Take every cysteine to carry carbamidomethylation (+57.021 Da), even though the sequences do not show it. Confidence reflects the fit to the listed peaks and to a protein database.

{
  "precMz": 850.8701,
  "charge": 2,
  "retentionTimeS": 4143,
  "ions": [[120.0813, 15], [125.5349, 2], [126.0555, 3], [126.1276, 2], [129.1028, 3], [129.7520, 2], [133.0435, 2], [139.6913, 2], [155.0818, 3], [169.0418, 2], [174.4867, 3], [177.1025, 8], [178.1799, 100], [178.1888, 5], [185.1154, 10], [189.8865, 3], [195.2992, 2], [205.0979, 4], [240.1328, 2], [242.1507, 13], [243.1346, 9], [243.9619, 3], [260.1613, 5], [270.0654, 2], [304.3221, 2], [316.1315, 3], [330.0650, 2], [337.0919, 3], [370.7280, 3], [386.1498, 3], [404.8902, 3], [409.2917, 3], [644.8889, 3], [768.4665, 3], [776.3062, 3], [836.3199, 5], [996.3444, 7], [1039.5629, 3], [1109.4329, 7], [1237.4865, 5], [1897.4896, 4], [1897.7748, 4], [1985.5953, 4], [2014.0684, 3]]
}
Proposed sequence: KESESCDCLQGFQL (highly likely, 90%)
PTMs: only the fixed ones
Calculated mass: 1699.7182 Da
Precursor error: +4.4 ppm
Cleavages seen: 5 of 13
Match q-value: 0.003
Precursor neutral mass: 1699.726 Da
Stretches of unproven order: K1-D7, G11-F12, Q13-L14
Peak assignments:
120.0813 imm F
133.0435 imm C(cam)
240.1328 b2-18
242.1507 y2-18
243.1346 y2-17
260.1613 y2
836.3199 b7
996.3444 b8
1109.4329 b9
1237.4865 b10

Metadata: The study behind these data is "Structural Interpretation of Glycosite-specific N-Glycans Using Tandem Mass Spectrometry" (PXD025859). Sample details: organism: Mus musculus; material: brain; treatment: fucosidase. Cleavage enzyme: trypsin. Tandem mass spectra were obtained on Orbitrap Fusion Lumos by means of HCD fragmentation.